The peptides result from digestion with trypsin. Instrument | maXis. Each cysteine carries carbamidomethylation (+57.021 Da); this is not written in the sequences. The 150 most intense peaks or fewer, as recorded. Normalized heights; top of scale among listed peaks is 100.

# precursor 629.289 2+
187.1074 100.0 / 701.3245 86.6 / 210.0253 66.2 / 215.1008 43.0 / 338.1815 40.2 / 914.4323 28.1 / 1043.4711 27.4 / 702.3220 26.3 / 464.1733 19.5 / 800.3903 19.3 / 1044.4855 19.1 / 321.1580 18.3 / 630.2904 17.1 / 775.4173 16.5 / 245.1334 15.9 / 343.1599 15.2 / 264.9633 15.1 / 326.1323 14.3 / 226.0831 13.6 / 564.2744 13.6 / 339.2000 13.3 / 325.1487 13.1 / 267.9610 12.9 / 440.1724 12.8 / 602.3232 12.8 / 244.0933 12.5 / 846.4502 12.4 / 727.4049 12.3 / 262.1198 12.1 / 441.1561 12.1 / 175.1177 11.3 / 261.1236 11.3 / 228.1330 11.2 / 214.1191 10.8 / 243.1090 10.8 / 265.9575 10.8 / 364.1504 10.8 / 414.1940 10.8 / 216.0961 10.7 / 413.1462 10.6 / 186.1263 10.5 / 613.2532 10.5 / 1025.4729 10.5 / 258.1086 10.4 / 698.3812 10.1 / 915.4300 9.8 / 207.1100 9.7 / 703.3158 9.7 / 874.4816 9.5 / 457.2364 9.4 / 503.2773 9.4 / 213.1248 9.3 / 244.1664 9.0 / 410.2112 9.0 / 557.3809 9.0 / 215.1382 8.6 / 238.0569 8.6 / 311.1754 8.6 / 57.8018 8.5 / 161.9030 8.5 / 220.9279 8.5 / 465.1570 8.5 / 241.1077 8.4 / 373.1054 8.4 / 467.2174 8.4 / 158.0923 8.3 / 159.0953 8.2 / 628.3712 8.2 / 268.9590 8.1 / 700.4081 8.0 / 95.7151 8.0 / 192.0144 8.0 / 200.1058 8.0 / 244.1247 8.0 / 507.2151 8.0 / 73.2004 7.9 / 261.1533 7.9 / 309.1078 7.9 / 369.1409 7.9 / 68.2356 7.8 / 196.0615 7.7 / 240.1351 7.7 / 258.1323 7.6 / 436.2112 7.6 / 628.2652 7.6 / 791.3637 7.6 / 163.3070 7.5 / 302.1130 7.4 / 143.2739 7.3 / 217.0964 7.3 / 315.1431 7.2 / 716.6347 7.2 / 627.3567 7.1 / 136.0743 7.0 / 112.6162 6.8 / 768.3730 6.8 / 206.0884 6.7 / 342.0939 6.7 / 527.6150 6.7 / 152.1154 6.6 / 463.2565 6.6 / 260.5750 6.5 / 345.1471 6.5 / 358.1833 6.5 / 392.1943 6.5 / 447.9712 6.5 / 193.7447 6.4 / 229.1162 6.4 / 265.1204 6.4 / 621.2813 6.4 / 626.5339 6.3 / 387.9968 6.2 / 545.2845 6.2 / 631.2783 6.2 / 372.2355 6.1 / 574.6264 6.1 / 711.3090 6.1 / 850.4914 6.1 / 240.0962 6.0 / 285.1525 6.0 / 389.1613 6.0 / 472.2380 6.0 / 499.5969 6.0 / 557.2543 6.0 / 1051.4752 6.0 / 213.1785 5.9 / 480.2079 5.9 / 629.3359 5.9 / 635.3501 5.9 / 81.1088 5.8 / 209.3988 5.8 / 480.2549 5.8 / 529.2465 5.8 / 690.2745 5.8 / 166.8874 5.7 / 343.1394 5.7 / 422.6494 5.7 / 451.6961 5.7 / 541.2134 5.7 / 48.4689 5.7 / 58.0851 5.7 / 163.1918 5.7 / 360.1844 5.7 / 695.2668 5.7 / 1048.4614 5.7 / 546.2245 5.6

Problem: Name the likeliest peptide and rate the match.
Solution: DVENVAYEYR
ID confidence: almost certain
Also possible: n/a

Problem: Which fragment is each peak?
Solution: 136.0743 -> imm Y; 158.0923 -> y1-NH3; 175.1177 -> y1; 187.1074 -> a2; 215.1008 -> b2; 285.1525 -> internal NVA; 321.1580 -> y2-NH3; 325.1487 -> internal VEN-H2O; 326.1323 -> b3-H2O; 338.1815 -> y2; 343.1599 -> internal VEN; 364.1504 -> internal AYE; 414.1940 -> internal ENVA; 440.1724 -> b4-H2O; 441.1561 -> b4-NH3; 467.2174 -> y3; 557.2543 -> b5; 613.2532 -> y4-NH3; 701.3245 -> y5; 702.3220 -> y5 M+1; 791.3637 -> b7; 800.3903 -> y6; 914.4323 -> y7; 915.4300 -> y7 M+1; 1025.4729 -> y8-H2O; 1043.4711 -> y8

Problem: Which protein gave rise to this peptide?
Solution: Uncharacterized protein (CHLRE_17g703600v5, A0A2K3CP43), residues 202 to 211.

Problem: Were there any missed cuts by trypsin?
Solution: No, none.

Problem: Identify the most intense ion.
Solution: m/z: 187.1074 | Ion: a2 | Description: the first 2 residues (DV), charge 1+, minus CO